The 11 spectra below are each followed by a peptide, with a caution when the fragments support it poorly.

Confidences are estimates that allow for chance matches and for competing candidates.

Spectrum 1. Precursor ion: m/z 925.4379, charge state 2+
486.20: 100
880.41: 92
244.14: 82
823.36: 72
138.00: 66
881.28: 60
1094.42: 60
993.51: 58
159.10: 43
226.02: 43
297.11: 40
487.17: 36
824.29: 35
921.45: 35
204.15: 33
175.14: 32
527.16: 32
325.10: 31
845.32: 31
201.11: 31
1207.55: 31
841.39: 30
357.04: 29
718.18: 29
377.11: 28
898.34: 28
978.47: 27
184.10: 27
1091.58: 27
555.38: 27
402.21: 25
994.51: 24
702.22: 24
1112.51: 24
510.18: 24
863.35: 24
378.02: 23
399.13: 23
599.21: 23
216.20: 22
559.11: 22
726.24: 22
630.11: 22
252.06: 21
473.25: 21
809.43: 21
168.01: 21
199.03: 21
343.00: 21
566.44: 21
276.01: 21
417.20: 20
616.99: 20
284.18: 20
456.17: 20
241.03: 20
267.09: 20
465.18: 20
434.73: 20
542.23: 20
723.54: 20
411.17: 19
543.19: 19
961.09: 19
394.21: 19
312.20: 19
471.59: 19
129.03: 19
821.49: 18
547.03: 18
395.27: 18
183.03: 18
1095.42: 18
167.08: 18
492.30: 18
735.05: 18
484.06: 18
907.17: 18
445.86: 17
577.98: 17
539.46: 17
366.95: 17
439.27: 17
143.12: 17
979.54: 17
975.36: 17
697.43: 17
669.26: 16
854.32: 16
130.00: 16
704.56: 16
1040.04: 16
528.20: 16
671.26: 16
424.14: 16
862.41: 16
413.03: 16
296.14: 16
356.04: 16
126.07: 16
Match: ENVSDLTLGPGNS(+79.97)PITR
How sure: 0.98
Peak assignments: 175.14 (y1), 486.20 (y4), 921.45 (y8), 978.47 (y9), 1091.58 (y10), 244.14 (b2), 555.38 (y5-H3PO4), 823.36 (y8-H3PO4), 880.41 (y9-H3PO4), 993.51 (y10-H3PO4), 226.02 (b2-H2O), 325.10 (b3-H2O), 527.16 (b5-H2O), 216.20 (a2), 402.21 (a4), 487.17 (y4 M+1), 881.28 (y9-H3PO4 M+1), 979.54 (y9 M+1), 994.51 (y10-H3PO4 M+1)

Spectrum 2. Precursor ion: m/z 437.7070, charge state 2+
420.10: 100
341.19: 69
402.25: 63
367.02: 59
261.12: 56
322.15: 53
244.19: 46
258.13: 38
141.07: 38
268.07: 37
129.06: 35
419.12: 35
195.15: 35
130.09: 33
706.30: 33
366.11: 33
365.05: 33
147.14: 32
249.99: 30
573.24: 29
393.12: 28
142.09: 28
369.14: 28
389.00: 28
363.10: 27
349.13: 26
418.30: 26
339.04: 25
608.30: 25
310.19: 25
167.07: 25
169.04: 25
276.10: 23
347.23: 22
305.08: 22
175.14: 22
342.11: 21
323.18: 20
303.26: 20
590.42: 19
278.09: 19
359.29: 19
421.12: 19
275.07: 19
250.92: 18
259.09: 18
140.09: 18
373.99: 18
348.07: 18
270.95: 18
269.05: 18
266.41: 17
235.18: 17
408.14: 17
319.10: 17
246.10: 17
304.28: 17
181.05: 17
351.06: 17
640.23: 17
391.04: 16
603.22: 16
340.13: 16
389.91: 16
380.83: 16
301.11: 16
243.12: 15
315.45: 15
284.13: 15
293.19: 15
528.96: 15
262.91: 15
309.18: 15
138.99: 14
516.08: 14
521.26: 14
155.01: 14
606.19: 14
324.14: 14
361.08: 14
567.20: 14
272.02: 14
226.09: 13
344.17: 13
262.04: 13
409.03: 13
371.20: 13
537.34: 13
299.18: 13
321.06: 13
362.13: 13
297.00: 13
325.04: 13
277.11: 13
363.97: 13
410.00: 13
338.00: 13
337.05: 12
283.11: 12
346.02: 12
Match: APST(+79.97)PPPK
How sure: 0.60
Alternatives: APS(+79.97)TPPPK (confidence 0.40)
Peak assignments (first sequence): 147.14 (y1), 244.19 (y2), 341.19 (y3), 706.30 (y6), 402.25 (y7++), 169.04 (b2), 129.06 (y1-H2O), 521.26 (y5-H3PO4), 608.30 (y6-H3PO4), 141.07 (a2)

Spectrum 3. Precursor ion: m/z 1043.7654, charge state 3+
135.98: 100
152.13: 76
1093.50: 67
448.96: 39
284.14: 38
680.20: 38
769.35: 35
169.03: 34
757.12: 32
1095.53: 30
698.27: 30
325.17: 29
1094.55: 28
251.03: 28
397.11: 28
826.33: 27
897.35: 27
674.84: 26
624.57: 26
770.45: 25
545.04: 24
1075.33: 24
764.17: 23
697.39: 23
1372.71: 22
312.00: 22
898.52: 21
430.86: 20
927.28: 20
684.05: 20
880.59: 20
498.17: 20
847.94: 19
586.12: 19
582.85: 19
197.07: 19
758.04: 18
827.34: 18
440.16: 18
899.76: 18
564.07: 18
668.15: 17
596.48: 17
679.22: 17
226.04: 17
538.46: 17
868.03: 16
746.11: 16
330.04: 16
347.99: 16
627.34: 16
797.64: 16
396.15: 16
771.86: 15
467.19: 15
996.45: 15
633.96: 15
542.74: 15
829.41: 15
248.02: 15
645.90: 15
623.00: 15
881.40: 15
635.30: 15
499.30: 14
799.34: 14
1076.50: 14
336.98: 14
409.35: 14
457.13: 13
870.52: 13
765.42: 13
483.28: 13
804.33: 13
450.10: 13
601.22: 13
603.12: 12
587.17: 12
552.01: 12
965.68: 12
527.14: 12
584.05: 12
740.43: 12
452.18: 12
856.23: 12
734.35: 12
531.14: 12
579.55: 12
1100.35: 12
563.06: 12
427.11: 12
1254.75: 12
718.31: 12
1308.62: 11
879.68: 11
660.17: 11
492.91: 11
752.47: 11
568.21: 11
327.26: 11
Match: no reliable match

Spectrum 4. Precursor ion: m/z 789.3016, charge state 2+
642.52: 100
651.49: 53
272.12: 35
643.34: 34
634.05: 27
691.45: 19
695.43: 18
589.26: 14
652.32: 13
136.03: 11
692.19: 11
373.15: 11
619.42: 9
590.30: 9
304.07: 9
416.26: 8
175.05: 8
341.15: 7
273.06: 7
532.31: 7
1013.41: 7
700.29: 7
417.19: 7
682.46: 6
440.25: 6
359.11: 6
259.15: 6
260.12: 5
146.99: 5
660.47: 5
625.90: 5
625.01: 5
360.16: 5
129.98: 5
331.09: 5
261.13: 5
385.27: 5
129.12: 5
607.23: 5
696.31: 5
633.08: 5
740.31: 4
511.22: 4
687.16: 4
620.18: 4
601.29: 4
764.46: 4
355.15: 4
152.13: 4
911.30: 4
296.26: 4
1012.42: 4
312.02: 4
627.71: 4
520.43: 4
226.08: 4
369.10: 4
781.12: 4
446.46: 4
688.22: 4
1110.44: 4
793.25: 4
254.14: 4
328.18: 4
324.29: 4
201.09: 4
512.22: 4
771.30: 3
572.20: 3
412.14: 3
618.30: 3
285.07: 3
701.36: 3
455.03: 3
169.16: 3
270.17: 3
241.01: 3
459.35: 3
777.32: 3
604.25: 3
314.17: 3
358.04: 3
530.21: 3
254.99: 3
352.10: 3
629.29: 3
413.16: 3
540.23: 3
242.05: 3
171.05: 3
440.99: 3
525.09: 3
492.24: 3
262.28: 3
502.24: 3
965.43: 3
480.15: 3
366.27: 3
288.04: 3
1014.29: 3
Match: RFS(+79.97)FS(+79.97)PSAVS(+79.97)PR
How sure: 0.70
Alternatives: RFS(+79.97)FS(+79.97)PS(+79.97)AVSPR (confidence 0.25)
Peak assignments (first sequence): 175.05 (y1), 272.12 (y2), 793.25 (y7), 304.07 (b2), 618.30 (b4), 254.14 (y2-H2O), 341.15 (y3-H3PO4), 440.25 (y4-H3PO4), 511.22 (y5-H3PO4), 695.43 (y7-H3PO4), 373.15 (b3-H3PO4), 601.29 (b4-NH3), 687.16 (b5-H3PO4), 129.12 (a1)

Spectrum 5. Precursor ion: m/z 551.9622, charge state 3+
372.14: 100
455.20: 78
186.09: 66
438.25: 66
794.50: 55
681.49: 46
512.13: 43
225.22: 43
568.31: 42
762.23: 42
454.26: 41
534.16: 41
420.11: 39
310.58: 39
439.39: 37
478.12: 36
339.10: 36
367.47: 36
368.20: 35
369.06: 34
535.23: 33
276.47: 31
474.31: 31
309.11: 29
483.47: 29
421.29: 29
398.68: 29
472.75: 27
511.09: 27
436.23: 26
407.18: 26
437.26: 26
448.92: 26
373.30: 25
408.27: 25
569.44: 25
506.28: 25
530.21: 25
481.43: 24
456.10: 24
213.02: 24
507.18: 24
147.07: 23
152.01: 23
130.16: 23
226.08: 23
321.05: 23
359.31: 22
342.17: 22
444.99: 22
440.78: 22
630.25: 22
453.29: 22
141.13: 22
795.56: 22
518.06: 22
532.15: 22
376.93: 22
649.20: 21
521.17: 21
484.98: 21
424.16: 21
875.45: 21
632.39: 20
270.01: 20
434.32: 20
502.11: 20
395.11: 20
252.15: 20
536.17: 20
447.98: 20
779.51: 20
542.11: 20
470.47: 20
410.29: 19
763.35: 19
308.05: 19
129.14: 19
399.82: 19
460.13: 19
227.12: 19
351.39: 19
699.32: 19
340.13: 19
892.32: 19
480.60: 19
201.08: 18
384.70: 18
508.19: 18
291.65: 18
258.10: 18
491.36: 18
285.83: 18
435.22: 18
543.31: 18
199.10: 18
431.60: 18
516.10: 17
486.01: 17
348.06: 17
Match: NVSHNPLLLLT(+79.97)PQK
How sure: 0.99
Peak assignments: 147.07 (y1), 372.14 (y3), 779.51 (y6), 892.32 (y7), 276.47 (b5++), 649.20 (b6), 762.23 (b7), 875.45 (b8), 455.20 (y4-H3PO4), 568.31 (y5-H3PO4), 420.11 (b4-H2O), 534.16 (b5-H2O), 186.09 (a2), 438.25 (b8++ or b4), 681.49 (y6-H3PO4 or b12-H2O++), 373.30 (y3 M+1), 456.10 (y4-H3PO4 M+1), 763.35 (b7 M+1)

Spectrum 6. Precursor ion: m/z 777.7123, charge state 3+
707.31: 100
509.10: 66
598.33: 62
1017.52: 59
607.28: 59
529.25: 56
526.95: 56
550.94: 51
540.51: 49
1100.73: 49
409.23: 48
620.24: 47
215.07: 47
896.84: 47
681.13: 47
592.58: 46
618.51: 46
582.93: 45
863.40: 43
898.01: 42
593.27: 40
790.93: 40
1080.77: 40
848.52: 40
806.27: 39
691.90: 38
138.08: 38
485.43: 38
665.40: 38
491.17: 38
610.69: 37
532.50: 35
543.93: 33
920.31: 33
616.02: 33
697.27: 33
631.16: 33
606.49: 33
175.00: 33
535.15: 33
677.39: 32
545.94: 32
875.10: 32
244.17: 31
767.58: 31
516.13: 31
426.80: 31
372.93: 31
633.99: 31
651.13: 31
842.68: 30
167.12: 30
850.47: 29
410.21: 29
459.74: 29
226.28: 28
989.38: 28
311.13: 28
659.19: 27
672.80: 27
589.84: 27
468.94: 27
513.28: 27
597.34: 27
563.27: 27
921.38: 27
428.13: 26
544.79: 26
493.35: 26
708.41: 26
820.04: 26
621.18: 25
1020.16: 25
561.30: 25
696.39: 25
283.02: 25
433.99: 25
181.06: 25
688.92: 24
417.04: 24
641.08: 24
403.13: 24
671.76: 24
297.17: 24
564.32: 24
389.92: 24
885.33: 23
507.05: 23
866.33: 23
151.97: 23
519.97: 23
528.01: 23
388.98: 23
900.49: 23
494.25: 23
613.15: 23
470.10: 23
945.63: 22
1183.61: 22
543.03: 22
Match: VDEPPPQAVSLT(+79.97)PGGVSSSALSR
How sure: 0.85
Alternatives: VDEPPPQAVS(+79.97)LTPGGVSSSALSR (confidence 0.15)
Peak assignments (first sequence): 175.00 (y1), 620.24 (y6), 707.31 (y7), 806.27 (y8), 863.40 (y9), 920.31 (y10), 1017.52 (y11), 509.10 (y11++), 215.07 (b2), 621.18 (y6 M+1), 708.41 (y7 M+1)

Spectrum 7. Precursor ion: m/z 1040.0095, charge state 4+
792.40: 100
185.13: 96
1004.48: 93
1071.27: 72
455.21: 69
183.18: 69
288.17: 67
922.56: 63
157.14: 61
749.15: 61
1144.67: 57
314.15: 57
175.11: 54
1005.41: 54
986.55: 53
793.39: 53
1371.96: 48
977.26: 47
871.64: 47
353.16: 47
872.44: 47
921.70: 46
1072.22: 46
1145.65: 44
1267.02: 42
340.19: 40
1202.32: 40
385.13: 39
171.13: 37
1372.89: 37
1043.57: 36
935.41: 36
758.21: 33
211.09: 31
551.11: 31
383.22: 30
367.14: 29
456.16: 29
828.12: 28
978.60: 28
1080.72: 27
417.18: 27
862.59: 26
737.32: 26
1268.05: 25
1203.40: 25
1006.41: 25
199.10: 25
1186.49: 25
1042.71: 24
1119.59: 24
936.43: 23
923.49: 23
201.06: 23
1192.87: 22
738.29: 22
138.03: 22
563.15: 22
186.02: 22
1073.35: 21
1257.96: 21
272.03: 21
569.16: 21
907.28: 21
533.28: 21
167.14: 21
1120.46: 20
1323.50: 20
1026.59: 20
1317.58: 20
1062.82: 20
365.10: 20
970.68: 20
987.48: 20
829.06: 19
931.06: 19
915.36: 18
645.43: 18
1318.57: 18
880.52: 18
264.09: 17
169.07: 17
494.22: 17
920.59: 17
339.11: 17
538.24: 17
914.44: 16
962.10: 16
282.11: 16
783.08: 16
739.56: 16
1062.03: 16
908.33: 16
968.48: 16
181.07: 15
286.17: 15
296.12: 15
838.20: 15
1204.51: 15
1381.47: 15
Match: LAEAPSPAPTPSPTPLEDFGLQTSAS(+79.97)PGRLSPDFVEELR
How sure: 0.85
Alternatives: LAEAPSPAPTPSPTPLEDFGLQTS(+79.97)ASPGRLSPDFVEELR (confidence 0.05)
Peak assignments (first sequence): 175.11 (y1), 288.17 (y2), 417.18 (y3), 645.43 (y5), 792.40 (y6), 1004.48 (y8), 920.59 (y16++), 185.13 (b2), 314.15 (b3), 385.13 (b4), 569.16 (b6), 737.32 (b8), 935.41 (b10), 1119.59 (b12), 1317.58 (b14), 1071.27 (y20-H3PO4++), 1144.67 (y21-H3PO4++), 167.14 (b2-H2O), 296.12 (b3-H2O), 367.14 (b4-H2O), 157.14 (a2), 286.17 (a3), 1042.71 (y19-H3PO4++ or y28+++), 1371.96 (y24++ or y25-H3PO4++), 793.39 (y6 M+1), 936.43 (b10 M+1), 1005.41 (y8 M+1), 1120.46 (b12 M+1), 1318.57 (b14 M+1)

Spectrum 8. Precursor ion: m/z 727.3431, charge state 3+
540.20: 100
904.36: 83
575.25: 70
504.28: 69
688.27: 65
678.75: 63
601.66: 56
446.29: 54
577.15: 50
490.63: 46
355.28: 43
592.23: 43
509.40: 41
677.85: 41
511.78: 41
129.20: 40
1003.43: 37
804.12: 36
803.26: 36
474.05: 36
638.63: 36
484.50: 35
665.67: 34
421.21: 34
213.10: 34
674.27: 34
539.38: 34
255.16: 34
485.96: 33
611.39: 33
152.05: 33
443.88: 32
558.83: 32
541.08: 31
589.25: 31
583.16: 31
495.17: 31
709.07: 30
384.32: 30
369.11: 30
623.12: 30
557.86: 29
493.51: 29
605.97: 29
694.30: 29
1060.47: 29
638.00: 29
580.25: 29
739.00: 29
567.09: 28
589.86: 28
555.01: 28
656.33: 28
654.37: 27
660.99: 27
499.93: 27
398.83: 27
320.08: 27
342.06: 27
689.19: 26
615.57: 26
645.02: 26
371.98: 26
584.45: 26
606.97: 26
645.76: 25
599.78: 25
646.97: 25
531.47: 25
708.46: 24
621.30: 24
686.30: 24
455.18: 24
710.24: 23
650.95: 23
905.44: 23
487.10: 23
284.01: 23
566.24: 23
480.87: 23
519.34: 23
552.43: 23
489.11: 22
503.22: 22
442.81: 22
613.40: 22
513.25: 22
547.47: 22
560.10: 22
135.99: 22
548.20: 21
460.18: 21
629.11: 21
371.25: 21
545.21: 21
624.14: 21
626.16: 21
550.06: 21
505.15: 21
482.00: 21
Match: YRHT(+79.97)PTGNLGVTDLESSPR
How sure: 0.75
Alternatives: YRHTPT(+79.97)GNLGVTDLESSPR (confidence 0.25)
Peak assignments (first sequence): 446.29 (y4), 575.25 (y5), 688.27 (y6), 904.36 (y8), 1060.47 (y10), 320.08 (b2), 504.28 (b8++), 589.25 (b10++), 638.63 (b11++), 342.06 (y3-NH3), 455.18 (b8-H3PO4++), 511.78 (b9-H3PO4++), 540.20 (b4-H3PO4 or b10-H3PO4++), 803.26 (y7 or b14++), 1003.43 (y9 or b18++), 135.99 (Y immonium), 689.19 (y6 M+1), 905.44 (y8 M+1)

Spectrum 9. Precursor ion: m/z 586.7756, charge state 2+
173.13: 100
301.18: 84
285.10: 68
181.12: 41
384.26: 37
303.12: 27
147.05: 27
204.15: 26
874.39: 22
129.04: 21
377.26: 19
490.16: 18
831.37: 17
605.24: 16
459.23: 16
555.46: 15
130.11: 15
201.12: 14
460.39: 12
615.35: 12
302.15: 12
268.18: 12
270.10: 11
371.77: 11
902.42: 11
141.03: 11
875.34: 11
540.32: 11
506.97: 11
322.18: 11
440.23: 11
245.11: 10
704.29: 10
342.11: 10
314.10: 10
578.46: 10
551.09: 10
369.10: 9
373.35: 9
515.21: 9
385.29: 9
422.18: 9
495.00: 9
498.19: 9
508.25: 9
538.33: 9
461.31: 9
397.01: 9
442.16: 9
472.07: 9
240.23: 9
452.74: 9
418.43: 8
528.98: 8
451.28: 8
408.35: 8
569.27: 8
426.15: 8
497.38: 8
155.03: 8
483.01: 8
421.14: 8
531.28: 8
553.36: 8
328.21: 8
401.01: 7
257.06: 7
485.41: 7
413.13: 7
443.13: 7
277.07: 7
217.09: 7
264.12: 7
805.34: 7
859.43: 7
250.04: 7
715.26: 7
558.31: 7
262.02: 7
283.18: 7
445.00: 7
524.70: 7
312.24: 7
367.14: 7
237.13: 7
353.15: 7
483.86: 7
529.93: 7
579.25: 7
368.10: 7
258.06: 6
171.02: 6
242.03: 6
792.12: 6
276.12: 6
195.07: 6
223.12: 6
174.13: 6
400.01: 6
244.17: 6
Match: SIS(+79.97)TVDLTEK
How sure: 0.85
Alternatives: S(+79.97)ISTVDLTEK (confidence 0.10)
Peak assignments (first sequence): 147.05 (y1), 276.12 (y2), 377.26 (y3), 490.16 (y4), 605.24 (y5), 303.12 (y5++), 704.29 (y6), 805.34 (y7), 201.12 (b2), 368.10 (b3), 129.04 (y1-H2O), 874.39 (y8-H3PO4), 270.10 (b3-H3PO4), 173.13 (a2), 875.34 (y8-H3PO4 M+1)

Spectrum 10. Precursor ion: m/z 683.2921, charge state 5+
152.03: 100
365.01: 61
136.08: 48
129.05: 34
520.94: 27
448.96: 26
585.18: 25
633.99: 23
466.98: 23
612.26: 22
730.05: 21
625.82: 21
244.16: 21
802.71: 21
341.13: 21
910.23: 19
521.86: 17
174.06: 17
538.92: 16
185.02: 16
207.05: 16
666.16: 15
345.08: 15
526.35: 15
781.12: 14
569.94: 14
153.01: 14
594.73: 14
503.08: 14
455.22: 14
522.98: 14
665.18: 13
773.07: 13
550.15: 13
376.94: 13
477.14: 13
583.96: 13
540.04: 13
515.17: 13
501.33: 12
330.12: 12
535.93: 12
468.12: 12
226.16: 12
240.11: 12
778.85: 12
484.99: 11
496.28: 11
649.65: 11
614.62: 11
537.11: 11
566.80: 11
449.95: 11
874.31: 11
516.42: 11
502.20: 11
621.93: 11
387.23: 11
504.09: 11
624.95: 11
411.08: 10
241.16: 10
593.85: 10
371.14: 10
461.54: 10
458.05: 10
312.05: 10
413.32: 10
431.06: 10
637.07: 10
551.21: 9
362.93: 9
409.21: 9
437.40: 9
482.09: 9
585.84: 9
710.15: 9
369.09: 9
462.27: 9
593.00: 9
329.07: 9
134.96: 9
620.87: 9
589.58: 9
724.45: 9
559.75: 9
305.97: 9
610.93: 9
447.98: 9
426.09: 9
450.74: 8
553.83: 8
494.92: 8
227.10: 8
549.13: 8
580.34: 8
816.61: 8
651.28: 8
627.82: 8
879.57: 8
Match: unidentified

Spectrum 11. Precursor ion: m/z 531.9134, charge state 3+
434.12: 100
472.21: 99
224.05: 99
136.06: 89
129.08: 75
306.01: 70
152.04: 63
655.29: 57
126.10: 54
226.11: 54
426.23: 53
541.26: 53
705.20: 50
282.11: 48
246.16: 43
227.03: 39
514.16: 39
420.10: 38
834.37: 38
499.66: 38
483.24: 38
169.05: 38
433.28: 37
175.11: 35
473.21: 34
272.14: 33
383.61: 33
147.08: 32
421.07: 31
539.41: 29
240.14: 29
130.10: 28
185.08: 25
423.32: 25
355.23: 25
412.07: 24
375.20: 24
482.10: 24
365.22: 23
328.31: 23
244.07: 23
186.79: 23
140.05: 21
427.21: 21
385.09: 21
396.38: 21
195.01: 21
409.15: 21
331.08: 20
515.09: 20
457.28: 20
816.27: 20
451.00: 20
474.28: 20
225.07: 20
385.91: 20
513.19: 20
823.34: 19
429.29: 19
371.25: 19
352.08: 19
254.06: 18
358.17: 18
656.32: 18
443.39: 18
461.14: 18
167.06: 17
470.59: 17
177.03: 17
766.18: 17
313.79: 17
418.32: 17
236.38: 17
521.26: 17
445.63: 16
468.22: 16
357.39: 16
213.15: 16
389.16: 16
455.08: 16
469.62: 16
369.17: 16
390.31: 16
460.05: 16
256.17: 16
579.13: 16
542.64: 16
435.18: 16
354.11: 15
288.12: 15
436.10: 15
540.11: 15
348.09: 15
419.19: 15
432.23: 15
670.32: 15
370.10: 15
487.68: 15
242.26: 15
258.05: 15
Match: KEPAISSQNS(+79.97)PEAR
How sure: 0.80
Alternatives: KEPAIS(+79.97)SQNSPEAR (confidence 0.10); KEPAISS(+79.97)QNSPEAR (confidence 0.10)
Peak assignments (first sequence): 175.11 (y1), 246.16 (y2), 375.20 (y3), 472.21 (y4), 258.05 (b2), 355.23 (b3), 426.23 (b4), 539.41 (b5), 313.79 (b6++), 357.39 (b7++), 541.26 (y5-H3PO4), 655.29 (y6-H3PO4), 240.14 (b2-H2O), 521.26 (b5-H2O), 499.66 (prec-H3PO4+++), 427.21 (b4 M+1), 473.21 (y4 M+1), 656.32 (y6-H3PO4 M+1)

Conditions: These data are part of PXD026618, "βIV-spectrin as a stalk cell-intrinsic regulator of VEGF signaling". The sample material stems from Mus musculus. The instrument was Orbitrap Fusion Lumos. Low-resolution MS/MS; allow 0.5 m/z on fragment masses.